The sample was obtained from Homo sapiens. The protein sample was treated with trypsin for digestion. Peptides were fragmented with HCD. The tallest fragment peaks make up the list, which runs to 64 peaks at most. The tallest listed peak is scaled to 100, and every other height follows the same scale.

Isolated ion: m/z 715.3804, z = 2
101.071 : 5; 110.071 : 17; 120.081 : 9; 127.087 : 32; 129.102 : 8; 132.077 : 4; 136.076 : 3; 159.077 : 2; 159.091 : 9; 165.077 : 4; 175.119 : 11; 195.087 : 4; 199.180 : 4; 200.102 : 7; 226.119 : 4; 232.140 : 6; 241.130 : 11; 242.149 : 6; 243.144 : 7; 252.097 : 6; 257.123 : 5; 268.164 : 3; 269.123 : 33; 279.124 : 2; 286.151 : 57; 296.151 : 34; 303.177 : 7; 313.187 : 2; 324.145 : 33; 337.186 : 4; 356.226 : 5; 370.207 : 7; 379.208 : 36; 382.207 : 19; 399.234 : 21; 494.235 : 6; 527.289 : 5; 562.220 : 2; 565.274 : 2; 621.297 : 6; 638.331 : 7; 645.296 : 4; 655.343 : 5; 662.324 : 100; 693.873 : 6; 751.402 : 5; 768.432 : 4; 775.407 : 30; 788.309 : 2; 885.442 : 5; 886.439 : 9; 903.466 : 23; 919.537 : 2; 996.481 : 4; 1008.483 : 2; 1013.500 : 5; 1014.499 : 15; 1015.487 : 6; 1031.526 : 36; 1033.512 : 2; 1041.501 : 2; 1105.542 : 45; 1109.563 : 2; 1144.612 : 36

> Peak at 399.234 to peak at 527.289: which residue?
The step is 128.055; glutamine (Q) has residue mass 128.059 and matches it.

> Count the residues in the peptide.
Length: 12 residues.

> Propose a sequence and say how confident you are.
* [Carbamyl]-NKLQQLPADFGR: high, 99%

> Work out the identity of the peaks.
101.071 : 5 Imm-Q; 110.071 : 17 n/a; 120.081 : 9 Imm-F; 127.087 : 32 n/a; 129.102 : 8 n/a; 132.077 : 4 n/a; 136.076 : 3 n/a; 159.077 : 2 n/a; 159.091 : 9 n/a; 165.077 : 4 n/a; 175.119 : 11 y(1); 195.087 : 4 n/a; 199.180 : 4 n/a; 200.102 : 7 n/a; 226.119 : 4 n/a; 232.140 : 6 y(2); 241.130 : 11 n/a; 242.149 : 6 int LQ; 243.144 : 7 n/a; 252.097 : 6 n/a; 257.123 : 5 int QQ; 268.164 : 3 n/a; 269.123 : 33 b(2)-17; 279.124 : 2 n/a; 286.151 : 57 b(2); 296.151 : 34 n/a; 303.177 : 7 n/a; 313.187 : 2 n/a; 324.145 : 33 n/a; 337.186 : 4 n/a; 356.226 : 5 n/a; 370.207 : 7 int LQQ; 379.208 : 36 y(3); 382.207 : 19 b(3)-17; 399.234 : 21 b(3); 494.235 : 6 y(4); 527.289 : 5 b(4); 562.220 : 2 n/a; 565.274 : 2 y(5); 621.297 : 6 n/a; 638.331 : 7 n/a; 645.296 : 4 y(6)-17; 655.343 : 5 n/a; 662.324 : 100 y(6); 693.873 : 6 n/a; 751.402 : 5 b(6)-17; 768.432 : 4 b(6); 775.407 : 30 y(7); 788.309 : 2 n/a; 885.442 : 5 n/a; 886.439 : 9 y(8)-17; 903.466 : 23 y(8); 919.537 : 2 n/a; 996.481 : 4 n/a; 1008.483 : 2 n/a; 1013.500 : 5 n/a; 1014.499 : 15 y(9)-17; 1015.487 : 6 n/a; 1031.526 : 36 y(9); 1033.512 : 2 n/a; 1041.501 : 2 n/a; 1105.542 : 45 n/a; 1109.563 : 2 n/a; 1144.612 : 36 y(10)

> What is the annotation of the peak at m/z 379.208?
The peak at m/z 379.208 is assigned to y(3), which represents the last 3 residues (FGR), charge 1+.